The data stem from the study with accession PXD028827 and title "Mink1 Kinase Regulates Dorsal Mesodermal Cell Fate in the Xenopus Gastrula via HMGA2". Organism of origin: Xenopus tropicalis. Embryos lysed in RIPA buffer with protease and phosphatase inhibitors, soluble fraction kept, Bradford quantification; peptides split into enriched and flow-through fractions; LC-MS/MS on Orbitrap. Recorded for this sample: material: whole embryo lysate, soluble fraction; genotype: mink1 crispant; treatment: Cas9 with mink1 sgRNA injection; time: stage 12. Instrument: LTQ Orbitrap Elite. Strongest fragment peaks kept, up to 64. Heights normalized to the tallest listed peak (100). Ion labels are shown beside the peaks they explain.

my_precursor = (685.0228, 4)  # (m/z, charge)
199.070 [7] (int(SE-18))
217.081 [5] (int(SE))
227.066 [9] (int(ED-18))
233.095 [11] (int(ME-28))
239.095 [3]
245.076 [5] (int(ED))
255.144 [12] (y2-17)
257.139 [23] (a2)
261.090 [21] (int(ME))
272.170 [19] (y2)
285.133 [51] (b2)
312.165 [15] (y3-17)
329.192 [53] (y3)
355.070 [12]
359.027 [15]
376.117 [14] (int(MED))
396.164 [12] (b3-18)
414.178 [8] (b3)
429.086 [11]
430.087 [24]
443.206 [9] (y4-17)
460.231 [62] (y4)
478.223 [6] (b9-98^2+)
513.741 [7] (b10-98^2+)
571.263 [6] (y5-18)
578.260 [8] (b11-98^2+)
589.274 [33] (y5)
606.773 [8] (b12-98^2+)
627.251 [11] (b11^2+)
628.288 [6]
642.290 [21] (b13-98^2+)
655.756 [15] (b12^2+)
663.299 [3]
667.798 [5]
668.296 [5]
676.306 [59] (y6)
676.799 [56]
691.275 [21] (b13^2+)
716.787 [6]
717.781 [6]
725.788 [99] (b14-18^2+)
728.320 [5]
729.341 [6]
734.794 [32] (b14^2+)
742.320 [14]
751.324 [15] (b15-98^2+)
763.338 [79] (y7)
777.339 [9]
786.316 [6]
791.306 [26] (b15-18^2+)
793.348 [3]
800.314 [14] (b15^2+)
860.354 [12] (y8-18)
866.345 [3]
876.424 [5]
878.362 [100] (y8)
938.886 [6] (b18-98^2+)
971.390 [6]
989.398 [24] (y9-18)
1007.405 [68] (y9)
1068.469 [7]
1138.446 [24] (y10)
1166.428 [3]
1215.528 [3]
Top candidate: HFES[Phospho]TGRASAEGASMMEDSSEMGPR (55%) / HFESTGRAS[Phospho]AEGASMMEDSSEMGPR (35%) / HFEST[Phospho]GRASAEGASMMEDSSEMGPR (10%)
Localization is not certain.
Neutral mass: 2736.062 Da